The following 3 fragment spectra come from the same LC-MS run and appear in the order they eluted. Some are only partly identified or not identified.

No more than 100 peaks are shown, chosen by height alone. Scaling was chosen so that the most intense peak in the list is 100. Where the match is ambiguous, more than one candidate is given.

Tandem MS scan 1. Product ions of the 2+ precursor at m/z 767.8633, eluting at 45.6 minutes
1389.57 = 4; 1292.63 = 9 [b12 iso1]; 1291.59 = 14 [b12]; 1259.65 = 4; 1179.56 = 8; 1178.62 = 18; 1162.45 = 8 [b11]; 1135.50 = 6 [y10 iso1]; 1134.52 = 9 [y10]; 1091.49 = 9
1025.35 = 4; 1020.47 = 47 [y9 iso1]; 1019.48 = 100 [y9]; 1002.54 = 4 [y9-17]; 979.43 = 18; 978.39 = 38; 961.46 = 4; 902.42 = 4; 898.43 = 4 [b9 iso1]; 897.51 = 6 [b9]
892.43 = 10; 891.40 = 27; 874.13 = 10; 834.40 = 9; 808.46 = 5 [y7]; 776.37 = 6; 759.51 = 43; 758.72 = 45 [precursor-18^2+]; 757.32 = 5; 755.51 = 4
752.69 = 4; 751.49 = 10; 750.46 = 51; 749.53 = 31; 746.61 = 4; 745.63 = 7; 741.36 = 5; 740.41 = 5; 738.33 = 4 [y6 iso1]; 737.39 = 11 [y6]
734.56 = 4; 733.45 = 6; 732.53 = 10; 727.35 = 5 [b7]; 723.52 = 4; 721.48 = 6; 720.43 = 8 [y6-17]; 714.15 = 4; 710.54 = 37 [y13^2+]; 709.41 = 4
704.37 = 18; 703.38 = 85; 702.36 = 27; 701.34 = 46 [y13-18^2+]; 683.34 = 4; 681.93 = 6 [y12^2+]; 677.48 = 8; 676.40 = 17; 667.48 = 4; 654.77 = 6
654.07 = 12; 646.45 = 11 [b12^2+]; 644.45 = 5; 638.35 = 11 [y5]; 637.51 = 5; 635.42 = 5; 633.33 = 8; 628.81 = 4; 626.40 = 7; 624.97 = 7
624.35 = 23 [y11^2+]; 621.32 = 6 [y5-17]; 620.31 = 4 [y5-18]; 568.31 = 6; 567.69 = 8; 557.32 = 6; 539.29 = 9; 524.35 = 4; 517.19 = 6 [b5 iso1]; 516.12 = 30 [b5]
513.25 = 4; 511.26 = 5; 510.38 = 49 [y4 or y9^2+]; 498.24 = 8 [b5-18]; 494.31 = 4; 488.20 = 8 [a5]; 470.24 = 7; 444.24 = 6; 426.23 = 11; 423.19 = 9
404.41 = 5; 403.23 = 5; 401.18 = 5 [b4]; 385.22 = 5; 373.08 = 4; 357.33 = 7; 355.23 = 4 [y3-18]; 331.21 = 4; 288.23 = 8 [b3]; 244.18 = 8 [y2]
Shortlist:
- N(+0.98)GDLDPNAVQHEPK	98%
Precursor error: +4.0 ppm
Neutral mass: 1533.712 Da

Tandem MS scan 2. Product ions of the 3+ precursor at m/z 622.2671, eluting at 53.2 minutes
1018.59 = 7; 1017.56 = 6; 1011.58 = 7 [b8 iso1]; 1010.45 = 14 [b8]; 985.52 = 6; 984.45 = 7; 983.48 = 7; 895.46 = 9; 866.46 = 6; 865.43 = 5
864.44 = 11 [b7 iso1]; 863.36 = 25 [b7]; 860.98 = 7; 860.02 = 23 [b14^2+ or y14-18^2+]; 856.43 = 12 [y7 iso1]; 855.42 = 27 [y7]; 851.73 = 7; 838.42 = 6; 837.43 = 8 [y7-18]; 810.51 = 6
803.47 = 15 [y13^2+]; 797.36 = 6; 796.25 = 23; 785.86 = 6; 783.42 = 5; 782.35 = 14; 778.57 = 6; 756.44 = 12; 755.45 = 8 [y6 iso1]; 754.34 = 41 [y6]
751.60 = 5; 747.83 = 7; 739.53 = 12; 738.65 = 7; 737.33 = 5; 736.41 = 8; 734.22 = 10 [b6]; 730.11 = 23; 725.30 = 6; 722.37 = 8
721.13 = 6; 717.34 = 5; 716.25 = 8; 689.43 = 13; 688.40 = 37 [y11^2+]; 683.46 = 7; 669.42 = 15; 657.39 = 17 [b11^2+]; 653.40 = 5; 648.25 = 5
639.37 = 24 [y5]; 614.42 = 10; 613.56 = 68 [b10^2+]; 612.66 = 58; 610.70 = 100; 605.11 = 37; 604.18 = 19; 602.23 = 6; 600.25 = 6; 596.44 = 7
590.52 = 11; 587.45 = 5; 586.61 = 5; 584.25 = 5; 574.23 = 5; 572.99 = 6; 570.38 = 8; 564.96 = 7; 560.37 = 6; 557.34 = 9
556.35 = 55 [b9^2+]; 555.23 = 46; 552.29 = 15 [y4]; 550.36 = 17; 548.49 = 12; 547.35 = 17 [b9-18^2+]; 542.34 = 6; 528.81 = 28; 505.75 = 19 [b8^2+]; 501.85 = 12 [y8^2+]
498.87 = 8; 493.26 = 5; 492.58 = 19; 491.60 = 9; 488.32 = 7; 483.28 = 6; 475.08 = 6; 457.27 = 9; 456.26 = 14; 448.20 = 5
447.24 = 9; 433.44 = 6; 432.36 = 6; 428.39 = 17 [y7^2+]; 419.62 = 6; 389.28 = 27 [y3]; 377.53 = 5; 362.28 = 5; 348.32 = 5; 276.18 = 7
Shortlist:
- KME(+14.02)SDEEFTDSYNQK	45%
- KMESD(+14.02)EEFTDSYNQK	20%
- K(+14.02)MESDEEFTDSYNQK	10%
- KMESDE(+14.02)EFTDSYNQK	10%
The fragments leave the site open.
Neutral mass: 1863.779 Da

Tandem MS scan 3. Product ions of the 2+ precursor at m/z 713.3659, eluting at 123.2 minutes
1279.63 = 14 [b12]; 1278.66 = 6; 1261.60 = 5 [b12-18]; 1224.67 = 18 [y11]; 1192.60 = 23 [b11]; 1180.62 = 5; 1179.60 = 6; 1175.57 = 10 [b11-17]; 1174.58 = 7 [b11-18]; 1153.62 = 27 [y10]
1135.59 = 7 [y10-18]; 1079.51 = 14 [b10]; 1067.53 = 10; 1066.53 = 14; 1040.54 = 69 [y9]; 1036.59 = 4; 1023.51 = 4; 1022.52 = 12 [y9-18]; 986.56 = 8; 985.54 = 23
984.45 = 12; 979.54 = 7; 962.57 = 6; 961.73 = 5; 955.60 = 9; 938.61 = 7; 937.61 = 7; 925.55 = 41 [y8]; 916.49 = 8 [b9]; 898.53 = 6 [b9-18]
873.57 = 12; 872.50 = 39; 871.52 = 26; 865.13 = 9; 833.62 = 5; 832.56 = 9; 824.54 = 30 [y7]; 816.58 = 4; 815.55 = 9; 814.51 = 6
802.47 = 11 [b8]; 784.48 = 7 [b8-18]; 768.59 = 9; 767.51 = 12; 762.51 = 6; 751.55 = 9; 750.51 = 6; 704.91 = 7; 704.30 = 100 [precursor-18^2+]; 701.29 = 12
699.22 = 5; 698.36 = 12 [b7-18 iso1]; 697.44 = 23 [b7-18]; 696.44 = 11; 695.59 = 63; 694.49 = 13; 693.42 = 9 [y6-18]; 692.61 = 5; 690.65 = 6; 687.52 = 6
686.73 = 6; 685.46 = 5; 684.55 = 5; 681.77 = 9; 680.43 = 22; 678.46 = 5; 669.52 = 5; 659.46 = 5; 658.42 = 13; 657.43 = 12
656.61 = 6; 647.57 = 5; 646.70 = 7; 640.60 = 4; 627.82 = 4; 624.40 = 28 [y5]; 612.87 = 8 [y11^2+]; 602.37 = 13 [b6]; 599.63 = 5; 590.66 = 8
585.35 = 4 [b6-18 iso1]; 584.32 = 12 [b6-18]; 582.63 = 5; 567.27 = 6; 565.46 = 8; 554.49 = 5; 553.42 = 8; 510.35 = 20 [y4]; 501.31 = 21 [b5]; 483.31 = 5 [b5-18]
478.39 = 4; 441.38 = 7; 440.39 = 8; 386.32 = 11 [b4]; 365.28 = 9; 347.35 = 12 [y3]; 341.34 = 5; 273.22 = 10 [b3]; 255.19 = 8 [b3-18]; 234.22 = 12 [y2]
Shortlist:
- (+57.02)-GSALDTLSNYLSK	70%
Neutral mass: 1424.717 Da

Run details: The biological material was derived from Magallana gigas. Sample conditions: material: gill mitochondria; extract: phosphoprotein-enriched mitochondrial proteins. Digestion enzyme: trypsin. Fragmentation mode: CID. Fragment tolerance: 0.5 m/z.